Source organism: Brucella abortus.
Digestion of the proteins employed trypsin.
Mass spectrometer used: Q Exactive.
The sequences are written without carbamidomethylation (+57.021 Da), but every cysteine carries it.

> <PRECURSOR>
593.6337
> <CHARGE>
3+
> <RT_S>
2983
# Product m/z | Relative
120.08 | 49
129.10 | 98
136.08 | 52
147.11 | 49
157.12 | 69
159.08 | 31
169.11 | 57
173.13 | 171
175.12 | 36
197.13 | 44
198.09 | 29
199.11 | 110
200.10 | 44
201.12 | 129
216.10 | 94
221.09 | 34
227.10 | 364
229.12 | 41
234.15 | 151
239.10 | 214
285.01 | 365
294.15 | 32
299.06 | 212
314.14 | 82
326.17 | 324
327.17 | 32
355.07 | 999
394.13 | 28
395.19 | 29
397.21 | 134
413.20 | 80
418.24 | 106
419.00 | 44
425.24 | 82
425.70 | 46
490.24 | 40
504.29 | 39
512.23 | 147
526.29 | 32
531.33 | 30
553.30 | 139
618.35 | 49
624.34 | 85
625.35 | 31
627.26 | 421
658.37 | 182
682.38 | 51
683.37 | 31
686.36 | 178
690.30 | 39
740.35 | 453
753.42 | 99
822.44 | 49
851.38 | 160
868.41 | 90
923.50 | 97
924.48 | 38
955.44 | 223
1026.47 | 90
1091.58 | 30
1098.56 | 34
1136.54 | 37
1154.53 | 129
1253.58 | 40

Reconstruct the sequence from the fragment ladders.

The precursor sits at m/z 593.6337 with charge 3+, so the neutral mass is 1777.879 Da.

Take water plus a proton (19.018) as the start and read the y series from the C-terminus:
y1 147.11: +128.09 = K
y2 234.15: +87.04 = S
y3 397.21: +163.06 = Y
y4 512.23: +115.02 = D
y5 627.26: +115.03 = D
y6 740.35: +113.09 = L/I
y7 868.41: +128.06 = Q
y8 955.44: +87.03 = S
y9 1026.47: +71.03 = A
y? 1154.53: +128.06 = possibly Q, or A + G
y? 1253.58: +99.05 = V
From the last y ion to the intact peptide (MH+): 525.31 = residues not identified by this step

Here is the b series, read from the N-terminus and starting from a proton (1.007):
b2 201.12: +200.11 = possibly L/I + S, or T + V
b? 526.29: +325.17 = residues not identified by this step
b? 625.35: +99.06 = V
b? 682.38: +57.03 = G
b? 753.42: +71.04 = A

Sequence with mass gaps: {200.11}{325.17}VGAASQLDDYSK. L = Leu or Ile.

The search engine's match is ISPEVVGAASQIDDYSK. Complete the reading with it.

200.11 = IS (calculated 200.116)
325.17 = PEV (calculated 325.164)
Whole peptide: calculated 1777.873 Da, measured 1777.879.

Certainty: very high, 99%
Assignments: 129.10 (y1-H2O) | 136.08 (Imm-Y) | 147.11 (y1) | 173.13 (a2) | 199.11 (y3²⁺) | 200.10 (internal GAA) | 201.12 (b2) | 234.15 (y2) | 314.14 (y5²⁺) | 326.17 (internal PEV) | 394.13 (internal DDY) | 397.21 (y3) | 413.20 (internal SPEV) | 425.24 (internal PEVV) | 425.70 (y7-H2O²⁺) | 512.23 (y4) | 526.29 (b5) | 553.30 (internal PEVVGA) | 625.35 (b6) | 627.26 (y5) | 682.38 (b7) | 740.35 (y6) | 753.42 (b8) | 851.38 (y7-NH3) | 868.41 (y7) | 955.44 (y8) | 1026.47 (y9) | 1136.54 (y11-H2O) | 1154.53 (y11) | 1253.58 (y12)